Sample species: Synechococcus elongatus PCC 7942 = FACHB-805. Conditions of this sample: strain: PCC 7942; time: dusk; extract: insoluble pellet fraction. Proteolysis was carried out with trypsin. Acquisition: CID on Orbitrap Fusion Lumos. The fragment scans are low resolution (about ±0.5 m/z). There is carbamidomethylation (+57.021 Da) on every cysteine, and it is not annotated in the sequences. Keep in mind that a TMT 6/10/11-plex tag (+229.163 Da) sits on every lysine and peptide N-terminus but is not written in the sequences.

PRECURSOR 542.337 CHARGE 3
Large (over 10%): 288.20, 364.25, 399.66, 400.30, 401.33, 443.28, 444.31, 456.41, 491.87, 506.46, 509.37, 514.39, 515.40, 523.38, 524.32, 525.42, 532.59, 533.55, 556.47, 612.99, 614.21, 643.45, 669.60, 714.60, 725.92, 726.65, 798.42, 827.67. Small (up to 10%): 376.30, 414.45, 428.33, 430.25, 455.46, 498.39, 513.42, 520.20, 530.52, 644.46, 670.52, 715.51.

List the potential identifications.
ANAQLAIAEILLR - 0.99

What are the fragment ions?
288.20 y2
399.66 b6^2
401.33 y3
414.45 y7^2
456.41 b7^2
491.87 b8^2
506.46 y9^2
514.39 y4
556.47 b9^2
612.99 b10^2
643.45 y5
644.46 y5 M+1
669.60 b11^2
714.60 y6
715.51 y6 M+1
725.92 b12^2
798.42 b6
827.67 y7

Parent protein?
TPR repeat (Synpcc7942_0047, Q31S90), residues 492 to 504 (not unique: other genes encoding it, 1).

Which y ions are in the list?
y2, y3, y4, y5, y6, y7 and y9.

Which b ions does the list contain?
b6, b7, b8, b9, b10, b11 and b12.